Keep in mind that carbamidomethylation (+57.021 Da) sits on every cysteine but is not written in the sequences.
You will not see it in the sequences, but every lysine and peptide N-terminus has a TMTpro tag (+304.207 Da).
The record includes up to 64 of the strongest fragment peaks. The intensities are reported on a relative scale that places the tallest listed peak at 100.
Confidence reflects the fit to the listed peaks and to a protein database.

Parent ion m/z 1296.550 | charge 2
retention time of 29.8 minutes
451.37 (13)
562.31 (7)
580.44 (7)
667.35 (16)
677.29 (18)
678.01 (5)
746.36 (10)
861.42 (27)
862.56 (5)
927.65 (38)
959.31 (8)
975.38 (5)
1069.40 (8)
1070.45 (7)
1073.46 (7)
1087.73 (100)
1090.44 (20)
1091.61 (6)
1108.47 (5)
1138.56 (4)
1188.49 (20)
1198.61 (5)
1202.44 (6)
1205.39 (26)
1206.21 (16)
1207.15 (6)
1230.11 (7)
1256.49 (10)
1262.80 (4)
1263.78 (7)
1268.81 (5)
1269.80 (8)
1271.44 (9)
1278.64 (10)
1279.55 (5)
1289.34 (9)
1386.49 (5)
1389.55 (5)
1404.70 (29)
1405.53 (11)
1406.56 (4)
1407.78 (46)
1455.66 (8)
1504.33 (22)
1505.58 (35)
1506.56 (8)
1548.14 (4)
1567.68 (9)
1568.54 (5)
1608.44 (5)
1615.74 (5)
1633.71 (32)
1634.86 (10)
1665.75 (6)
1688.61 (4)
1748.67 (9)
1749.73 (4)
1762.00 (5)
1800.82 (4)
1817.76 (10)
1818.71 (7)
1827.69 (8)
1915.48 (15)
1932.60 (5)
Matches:
1. GSLDS[+79.9663]DNDDSDCPYSEK - confident
Molecular formula: C90[13C]14H161N22[15N]4O46PS; Monoisotopic mass: 2591.0868 Da; Intensity explained: 79%; Protein: Electrogenic sodium bicarbonate cotransporter 1 (Slc4a4, O88343); Organism: Mus musculus; Observed mass: 2591.085 Da
Identified fragments:
mz,ion
1087.73,y(6)
1407.78,b(11)-H3PO4
927.65,y(5)
1505.58,b(11)
1633.71,y(11)
1404.70,y(9)
861.42,b(6)-H3PO4
1205.39,b(9)-H3PO4
1188.49,b(8)
1090.44,b(8)-H3PO4
677.29,b(4)
1206.21,b(9)-H3PO4+i
667.35,y(3)
1915.48,y(13)
451.37,y(1)
1405.53,y(9)+i
1817.76,y(13)-H3PO4
746.36,b(5)-H3PO4
1634.86,y(11)+i
1289.34,y(8)
1567.68,b(12)-H3PO4
1748.67,y(12)
1827.69,b(14)-H3PO4
1069.40,y(6)-H2O
1506.56,b(11)+i
959.31,b(6)
1073.46,b(7)
580.44,y(2)
1818.71,y(13)-H3PO4+i
1202.44,y(7)
1091.61,b(8)-H3PO4+i
1665.75,b(12)
1386.49,y(9)-H2O
1568.54,b(12)-H3PO4+i
1615.74,y(11)-H2O
862.56,b(6)-H3PO4+i
975.38,b(7)-H3PO4
1932.60,y(14)-H3PO4
1749.73,y(12)+i

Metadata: Species: Mus musculus. Sample conditions: strain: Collaborative Cross strains (mixed in multiplex); material: kidney; treatment: fasted 6 hours; extract: Fe-NTA phosphopeptide enrichment; multiplexed samples: male and female mice of 58 Collaborative Cross strains plus pooled reference. Protease: trypsin. Tandem mass spectra were obtained by CID. MS2 resolution: low (0.5 m/z tolerance).